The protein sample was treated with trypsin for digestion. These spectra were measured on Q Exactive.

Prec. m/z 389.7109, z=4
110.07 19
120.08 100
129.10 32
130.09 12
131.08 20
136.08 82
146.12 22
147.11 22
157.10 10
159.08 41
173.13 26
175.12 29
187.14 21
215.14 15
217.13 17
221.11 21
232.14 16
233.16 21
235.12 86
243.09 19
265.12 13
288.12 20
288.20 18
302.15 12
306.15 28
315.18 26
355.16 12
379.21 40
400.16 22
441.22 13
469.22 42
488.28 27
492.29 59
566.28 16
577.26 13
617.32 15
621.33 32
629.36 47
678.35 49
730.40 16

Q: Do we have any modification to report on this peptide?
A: The answer is no.

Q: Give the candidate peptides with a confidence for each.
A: PHAYPFLTPEQKK
Match confidence: 99%

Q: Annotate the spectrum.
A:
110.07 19 imm(H)
120.08 100 imm(F)
129.10 32 y1-18
130.09 12 y1-17
131.08 20 ?
136.08 82 imm(Y)
146.12 22 ?
147.11 22 y1
157.10 10 ?
159.08 41 ?
173.13 26 ?
175.12 29 ?
187.14 21 LT-28 internal
215.14 15 LT internal
217.13 17 ?
221.11 21 ?
232.14 16 ?
233.16 21 ?
235.12 86 b2
243.09 19 ?
265.12 13 ?
288.12 20 ?
288.20 18 ?
302.15 12 ?
306.15 28 b3
315.18 26 y5^2
355.16 12 PEQ internal
379.21 40 ?
400.16 22 ?
441.22 13 a4
469.22 42 b4
488.28 27 ?
492.29 59 ?
566.28 16 ?
577.26 13 ?
617.32 15 ?
621.33 32 ?
629.36 47 y5
678.35 49 ?
730.40 16 y6
Another precursor seems to contribute: TGELFGR [z=2] - b2 (159.08), y1 (175.12), y2 (232.14), b3 (288.12), y3 (379.21), y4 (492.29), y5 (621.33), y6 (678.35)